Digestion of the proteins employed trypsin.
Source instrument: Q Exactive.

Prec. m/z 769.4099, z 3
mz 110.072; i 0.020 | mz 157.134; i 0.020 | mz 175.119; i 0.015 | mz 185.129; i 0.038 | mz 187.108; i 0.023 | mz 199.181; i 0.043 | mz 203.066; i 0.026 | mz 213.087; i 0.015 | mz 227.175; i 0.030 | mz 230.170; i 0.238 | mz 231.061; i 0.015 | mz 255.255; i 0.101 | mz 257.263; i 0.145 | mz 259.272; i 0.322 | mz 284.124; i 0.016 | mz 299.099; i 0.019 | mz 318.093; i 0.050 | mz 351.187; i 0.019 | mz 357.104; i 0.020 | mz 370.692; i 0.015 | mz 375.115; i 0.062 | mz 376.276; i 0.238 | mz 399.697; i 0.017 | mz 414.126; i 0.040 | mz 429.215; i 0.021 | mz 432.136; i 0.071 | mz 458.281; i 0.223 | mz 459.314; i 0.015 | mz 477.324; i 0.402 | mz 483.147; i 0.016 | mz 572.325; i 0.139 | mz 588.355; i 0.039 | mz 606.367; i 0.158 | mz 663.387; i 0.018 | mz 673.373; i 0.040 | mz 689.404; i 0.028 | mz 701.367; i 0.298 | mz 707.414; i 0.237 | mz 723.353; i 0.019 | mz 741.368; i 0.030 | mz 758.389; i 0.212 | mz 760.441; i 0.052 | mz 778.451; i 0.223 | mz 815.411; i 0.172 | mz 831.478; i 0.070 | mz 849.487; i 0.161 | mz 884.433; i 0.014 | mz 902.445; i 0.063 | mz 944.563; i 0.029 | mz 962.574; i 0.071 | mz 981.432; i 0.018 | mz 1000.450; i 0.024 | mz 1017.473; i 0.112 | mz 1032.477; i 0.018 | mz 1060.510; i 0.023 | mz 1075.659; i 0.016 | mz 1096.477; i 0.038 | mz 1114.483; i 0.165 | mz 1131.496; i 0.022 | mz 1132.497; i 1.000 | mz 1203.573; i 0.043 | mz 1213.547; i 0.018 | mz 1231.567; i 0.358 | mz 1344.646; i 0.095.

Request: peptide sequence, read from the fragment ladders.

Charge 3+ and m/z 769.4099 put the neutral mass of the precursor at 2305.208 Da.

y ions, from the C-terminus, starting at water plus a proton (19.018):
y1 376.276: +357.258 = K(+229.16)
y2 477.324: +101.048 = T
y3 606.367: +129.043 = E
y4 707.414: +101.047 = T
y5 778.451: +71.037 = A
y6 849.487: +71.036 = A
y7 962.574: +113.087 = L/I
y8 1075.659: +113.085 = L/I
Intact peptide (MH+) less the final y ion: 1230.56 = a stretch that the mass alone does not identify

b series, reading in from the N-terminus, initial value a proton (1.007):
b? 458.281: +457.274 = a gap (could be D + L/I, or E + V, or M + P, after taking off the terminal +229.16, in either order)
b? 572.325: +114.044 = N
b? 701.367: +129.042 = E
b? 758.389: +57.022 = G
b? 815.411: +57.022 = G
b? 902.445: +87.034 = S
b? 1017.473: +115.028 = D
b? 1132.497: +115.024 = D
b? 1231.567: +99.070 = V
b? 1344.646: +113.079 = L/I

These steps get as far as <457.274>NEGGSDDVLLAATETK(tmt), leaving the gaps open. Read L as L or I.

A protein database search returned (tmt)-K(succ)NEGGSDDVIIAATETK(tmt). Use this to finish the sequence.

The gap of 457.274 is (tmt)-K(succ), calculated 457.274.
Whole peptide: calculated 2305.205 Da, measured 2305.208.

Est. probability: 0.90
Peak identities:
* 376.276 = y1
* 477.324 = y2
* 606.367 = y3
* 707.414 = y4
* 778.451 = y5
* 849.487 = y6
* 962.574 = y7
* 1075.659 = y8
* 458.281 = b1
* 572.325 = b2
* 701.367 = b3
* 351.187 = b3^2
* 758.389 = b4
* 815.411 = b5
* 902.445 = b6
* 1017.473 = b7
* 1132.497 = b8
* 1231.567 = b9
* 1344.646 = b10
* 459.314 = y2-18
* 588.355 = y3-18
* 689.404 = y4-18
* 760.441 = y5-18
* 831.478 = y6-18
* 944.563 = y7-18
* 741.368 = b4-17
* 370.692 = b4-18^2
* 399.697 = b5-17^2
* 884.433 = b6-18
* 1000.450 = b7-17
* 1114.483 = b8-18
* 1213.547 = b9-18
* 673.373 = a3
* 1203.573 = a9
* 157.134 = internal IA-28
* 185.129 = internal IA
* 199.181 = internal II-28
* 203.066 = internal SD
* 227.175 = internal II
* 231.061 = internal DD
* 318.093 = internal SDD
* 375.115 = internal GSDD
* 230.170 = intact tag